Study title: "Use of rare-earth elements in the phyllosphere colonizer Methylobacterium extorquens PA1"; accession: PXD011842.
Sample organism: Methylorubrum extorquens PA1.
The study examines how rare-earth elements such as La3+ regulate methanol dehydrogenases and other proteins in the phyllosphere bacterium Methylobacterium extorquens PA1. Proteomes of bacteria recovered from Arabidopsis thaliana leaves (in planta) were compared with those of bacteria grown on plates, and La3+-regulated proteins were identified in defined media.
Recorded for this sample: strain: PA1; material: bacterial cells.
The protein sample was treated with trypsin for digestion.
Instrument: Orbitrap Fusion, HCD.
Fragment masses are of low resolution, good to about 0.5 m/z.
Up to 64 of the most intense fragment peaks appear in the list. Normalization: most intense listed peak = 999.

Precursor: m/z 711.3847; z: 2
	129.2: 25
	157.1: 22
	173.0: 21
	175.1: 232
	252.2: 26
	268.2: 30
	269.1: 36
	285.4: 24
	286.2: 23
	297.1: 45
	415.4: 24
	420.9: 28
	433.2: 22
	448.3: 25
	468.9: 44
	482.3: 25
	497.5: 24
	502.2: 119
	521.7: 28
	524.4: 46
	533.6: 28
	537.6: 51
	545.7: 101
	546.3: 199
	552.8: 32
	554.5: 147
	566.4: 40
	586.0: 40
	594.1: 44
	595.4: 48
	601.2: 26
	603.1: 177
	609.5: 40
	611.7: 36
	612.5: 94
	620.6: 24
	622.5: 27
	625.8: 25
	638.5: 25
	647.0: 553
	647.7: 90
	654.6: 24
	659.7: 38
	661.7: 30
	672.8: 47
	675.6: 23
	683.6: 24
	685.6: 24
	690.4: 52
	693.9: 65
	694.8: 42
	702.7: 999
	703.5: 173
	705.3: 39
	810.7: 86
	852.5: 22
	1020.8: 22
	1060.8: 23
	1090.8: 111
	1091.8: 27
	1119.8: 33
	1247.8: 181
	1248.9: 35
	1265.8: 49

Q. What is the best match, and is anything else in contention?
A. EANPGNARPLVQR 99%

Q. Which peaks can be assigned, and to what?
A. y1 (175.1), y2-H2O (285.4), b3-H2O (297.1), y4-H2O (497.5), y10²⁺ (554.5), b6-NH3 (566.4), y5 (612.5), y12²⁺ (647.0), parent-H2O²⁺ (702.7), b8 (810.7), b10 (1020.8), y10-NH3 (1090.8), b11 (1119.8), b12 (1247.8), b12 M+1 (1248.9)

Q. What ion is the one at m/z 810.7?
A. At m/z 810.7 the ion is b8, which denotes the first 8 residues (EANPGNAR), charge 1+.

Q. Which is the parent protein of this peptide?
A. Radical SAM core domain-containing protein (TK0001_0689, A0A2N9AIY5), residues 300 to 312; number of other genes with the same peptide: 2.

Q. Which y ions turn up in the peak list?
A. y1, y5, y10 and y12.